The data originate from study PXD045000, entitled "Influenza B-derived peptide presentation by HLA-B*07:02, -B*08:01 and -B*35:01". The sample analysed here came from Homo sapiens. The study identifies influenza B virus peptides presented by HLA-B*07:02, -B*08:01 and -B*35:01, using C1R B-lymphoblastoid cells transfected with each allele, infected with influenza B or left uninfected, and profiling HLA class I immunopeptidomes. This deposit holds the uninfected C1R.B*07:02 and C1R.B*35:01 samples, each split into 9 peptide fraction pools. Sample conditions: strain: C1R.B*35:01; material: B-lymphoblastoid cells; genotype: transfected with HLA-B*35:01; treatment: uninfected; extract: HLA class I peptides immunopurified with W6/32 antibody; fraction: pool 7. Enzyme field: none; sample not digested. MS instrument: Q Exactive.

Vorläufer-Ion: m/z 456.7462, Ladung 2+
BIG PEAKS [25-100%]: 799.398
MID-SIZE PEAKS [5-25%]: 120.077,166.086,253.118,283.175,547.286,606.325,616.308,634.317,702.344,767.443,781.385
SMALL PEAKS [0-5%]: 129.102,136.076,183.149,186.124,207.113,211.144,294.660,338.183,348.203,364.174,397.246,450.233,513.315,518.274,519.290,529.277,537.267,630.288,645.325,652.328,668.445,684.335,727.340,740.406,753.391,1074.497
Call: LPGKTYSF
How sure: 0.99
Modified residues: none | Formula: C44H65N9O12 | Precursor error: +2.8 ppm | Matched intensity: 75% | Cleavages seen: 5 of 7 | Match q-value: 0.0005 | Protein: Fibronectin type-III domain-containing protein 3A (FNDC3A, Q9Y2H6) | Residues: 726-733 | Protein's organism: Homo sapiens | Residues whose order the peaks leave open: K4-Y6
Ions assigned: 799.398 = y7; 702.344 = y6; 166.086 = y1; 634.317 = int PGKTYS; 781.385 = y7-18; 283.175 = int PGK; 253.118 = y2; 547.286 = int PGKTY; 136.076 = imm(Y); 183.149 = a2; 645.325 = y5; 211.144 = b2; 186.124 = int GK; 450.233 = int GKTY; 684.335 = y6-18